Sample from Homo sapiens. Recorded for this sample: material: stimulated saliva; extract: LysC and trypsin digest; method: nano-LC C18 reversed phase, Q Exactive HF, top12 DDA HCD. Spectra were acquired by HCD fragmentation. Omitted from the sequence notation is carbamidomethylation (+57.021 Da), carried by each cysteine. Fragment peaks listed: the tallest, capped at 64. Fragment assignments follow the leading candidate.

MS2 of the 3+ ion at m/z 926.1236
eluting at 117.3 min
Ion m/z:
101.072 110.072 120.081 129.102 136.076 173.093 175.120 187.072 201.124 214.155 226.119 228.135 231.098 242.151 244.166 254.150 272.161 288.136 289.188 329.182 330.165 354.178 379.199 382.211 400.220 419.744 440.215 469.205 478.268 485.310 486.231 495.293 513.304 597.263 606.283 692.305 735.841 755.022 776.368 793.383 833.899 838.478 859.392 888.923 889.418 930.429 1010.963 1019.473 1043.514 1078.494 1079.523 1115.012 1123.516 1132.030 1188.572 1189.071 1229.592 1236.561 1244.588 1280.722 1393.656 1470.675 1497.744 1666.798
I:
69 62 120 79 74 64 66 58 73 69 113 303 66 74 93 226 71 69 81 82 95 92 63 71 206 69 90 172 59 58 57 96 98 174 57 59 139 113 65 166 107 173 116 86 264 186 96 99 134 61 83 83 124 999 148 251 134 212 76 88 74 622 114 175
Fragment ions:
| m/z | ion |
|---|---|
| 175.120 | y1 |
| 606.283 | y5 |
| 1078.494 | y9 |
| 1236.561 | y11 |
| 1470.675 | y13 |
| 735.841 | y13(2+) |
| 1666.798 | y15 |
| 833.899 | y15(2+) |
| 1019.473 | y18(2+) |
| 1132.030 | y20(2+) |
| 1188.572 | y21(2+) |
| 173.093 | b2 |
| 272.161 | b3 |
| 400.220 | b4 |
| 513.304 | b5 |
| 776.368 | y14-18(2+) |
| 888.923 | y16-18(2+) |
| 889.418 | y16-17(2+) |
| 1010.963 | y18-17(2+) |
| 1123.516 | y20-17(2+) |
| 254.150 | b3-18 |
| 382.211 | b4-18 |
| 495.293 | b5-18 |
| 244.166 | a3 |
| 485.310 | a5 |
| 201.124 | int(TV) |
| 214.155 | int(QL-28) |
| 226.119 | int(PQ) |
| 228.135 | int(VQ) |
| 242.151 | int(QL) |
| 329.182 | int(TVQ) |
| 354.178 | int(PQQ) |
| 440.215 | int(DQPV) |
| 469.205 | int(PQQD) |
| 597.263 | int(PQQDQ) |
| 101.072 | immonium Q |
| 110.072 | immonium H |
| 1189.071 | y21(2+)+i |
Shortlist:
* ATVQLPQQDQPVPHGTQCLAMGWGR isolated at M+1 (confidence 0.90)
Monoisotopic mass: 2774.3381 Da | Share of listed intensity explained: 70% | Bond coverage: 11 of 24 | Taxon: Homo sapiens | Measured neutral mass: 2775.349 Da (M+1 peak) | Residues the ladder does not order: A1-T2, P6-Q7, Q8-Q10, P11-V12, P13-H14, G15-T16, Q17-A20, M21-G24